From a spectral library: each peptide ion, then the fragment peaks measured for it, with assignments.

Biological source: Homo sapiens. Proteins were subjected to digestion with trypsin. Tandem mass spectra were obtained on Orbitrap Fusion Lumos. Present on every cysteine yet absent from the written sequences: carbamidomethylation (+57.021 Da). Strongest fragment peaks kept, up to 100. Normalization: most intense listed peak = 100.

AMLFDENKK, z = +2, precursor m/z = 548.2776
	<104.053, 7> <imm(M)>
	<110.071, 13>
	<116.625, 4>
	<120.080, 19> <imm(F)>
	<124.883, 5>
	<127.086, 67>
	<129.102, 21> <y1-H2O>
	<130.085, 7> <y1-NH3>
	<136.075, 5>
	<144.696, 5>
	<147.112, 23> <y1>
	<157.571, 5>
	<173.128, 20>
	<175.090, 85> <a2>
	<175.119, 17>
	<178.218, 35>
	<187.142, 5>
	<197.798, 6>
	<203.085, 67> <b2>
	<212.064, 6>
	<217.137, 11> <int(ML-CO)>
	<226.119, 7>
	<233.165, 30> <int(LF-CO)>
	<245.134, 6> <int(ML)>
	<255.144, 17>
	<261.160, 16> <int(LF)>
	<266.162, 6>
	<316.168, 8> <b3>
	<390.699, 7> <y6²⁺>
	<412.709, 6>
	<419.233, 6>
	<447.243, 21> <y7²⁺>
	<496.267, 21>
	<512.766, 9> <y8²⁺>
	<513.268, 13>
	<518.294, 14> <y4>
	<523.110, 7>
	<531.270, 12>
	<612.353, 11>
	<633.323, 44> <y5>
	<634.314, 8>
	<764.441, 10>
	<780.392, 100> <y6>
	<791.413, 8>
	<825.422, 8>
	<835.482, 13>
	<893.477, 93> <y7>
Match confidence: 0.99

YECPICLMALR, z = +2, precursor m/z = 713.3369
	<129.066, 3>
	<129.102, 10>
	<130.064, 6>
	<130.086, 3>
	<133.042, 22> <imm(C(cam))>
	<136.075, 23> <imm(Y)>
	<143.624, 3>
	<147.112, 8>
	<158.102, 3>
	<159.091, 10>
	<169.133, 3>
	<173.092, 5>
	<175.118, 11> <y1>
	<178.133, 4>
	<178.216, 16>
	<183.148, 9> <int(PI-CO)>
	<193.699, 3>
	<211.143, 3> <int(PI)>
	<212.140, 3>
	<223.155, 49>
	<226.118, 4>
	<240.133, 6>
	<240.898, 3>
	<242.150, 6>
	<251.149, 27>
	<260.196, 4>
	<265.118, 22> <a2>
	<288.203, 5> <y2>
	<293.113, 24> <b2>
	<310.139, 3>
	<359.242, 6> <y3>
	<361.197, 15>
	<361.246, 8>
	<371.176, 10> <int(CPI)>
	<453.143, 11> <b3>
	<453.620, 3>
	<475.776, 4>
	<487.267, 9> <y8²⁺>
	<490.277, 8> <y4>
	<498.454, 3>
	<547.324, 4>
	<554.648, 3>
	<558.279, 6>
	<567.287, 10> <y9²⁺>
	<603.361, 11> <y5>
	<607.315, 3>
	<625.341, 3>
	<705.391, 6>
	<763.394, 34> <y6>
	<818.467, 5>
	<876.475, 17> <y7>
	<878.473, 7>
	<933.505, 7>
	<956.506, 4> <y8-NH3>
	<973.531, 100> <y8>
	<1046.584, 7>
	<1068.491, 4>
	<1098.475, 4>
	<1133.560, 34> <y9>
	<1157.633, 10>
	<1158.621, 9>
	<1174.646, 30>
	<1244.612, 4> <y10-H2O>
	<1282.172, 4>
	<1287.716, 6>
Match confidence: 0.99

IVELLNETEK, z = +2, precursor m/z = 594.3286
	<110.071, 24>
	<120.080, 52>
	<129.102, 30> <y1-H2O>
	<130.065, 10>
	<130.086, 7> <y1-NH3>
	<133.042, 6>
	<136.075, 21>
	<147.076, 6>
	<147.112, 13> <y1>
	<149.110, 6>
	<149.150, 66>
	<149.157, 23>
	<149.176, 7>
	<157.133, 7>
	<159.076, 11>
	<159.091, 15>
	<173.128, 100>
	<175.088, 6>
	<175.119, 28>
	<183.112, 7>
	<185.130, 7>
	<185.164, 93> <a2>
	<187.144, 37>
	<197.127, 6>
	<198.088, 8>
	<199.181, 6>
	<200.140, 7>
	<201.123, 46>
	<213.159, 47> <b2>
	<215.139, 23>
	<219.150, 18>
	<228.134, 12>
	<229.118, 11>
	<233.164, 11>
	<235.107, 73>
	<240.134, 9>
	<251.858, 6>
	<258.145, 19> <y2-H2O>
	<263.101, 8>
	<265.117, 12>
	<269.161, 7>
	<274.187, 18>
	<286.176, 10>
	<338.180, 7>
	<342.202, 15> <b3>
	<377.205, 9> <y3>
	<380.196, 9>
	<395.262, 9>
	<443.734, 6>
	<454.183, 8>
	<471.707, 7>
	<485.277, 15>
	<487.154, 7>
	<497.268, 7>
	<560.315, 21>
	<576.324, 11>
	<577.290, 8>
	<585.332, 7>
	<602.361, 34>
	<614.207, 9>
	<620.294, 24> <y5>
	<647.347, 34>
	<673.399, 84>
	<674.393, 20>
	<682.370, 7>
	<685.257, 7>
	<702.402, 9>
	<709.339, 7>
	<710.350, 9>
	<732.403, 9>
	<733.372, 37> <y6>
	<759.339, 7>
	<772.466, 17>
	<778.342, 8>
	<782.391, 10>
	<788.393, 9>
	<789.378, 7>
	<795.368, 9>
	<829.486, 63>
	<832.415, 7>
	<833.426, 30>
	<846.457, 36> <y7>
	<858.505, 10>
	<878.404, 11>
	<901.461, 9>
	<904.466, 41>
	<915.674, 7>
	<923.499, 10>
	<926.465, 24>
	<928.508, 7>
	<930.525, 25>
	<942.393, 12>
	<957.473, 31>
	<969.535, 11>
	<972.510, 23>
	<975.498, 97> <y8>
	<987.556, 91>
	<1003.522, 18>
	<1073.546, 12>
	<1074.569, 25> <y9>
Match confidence: 0.99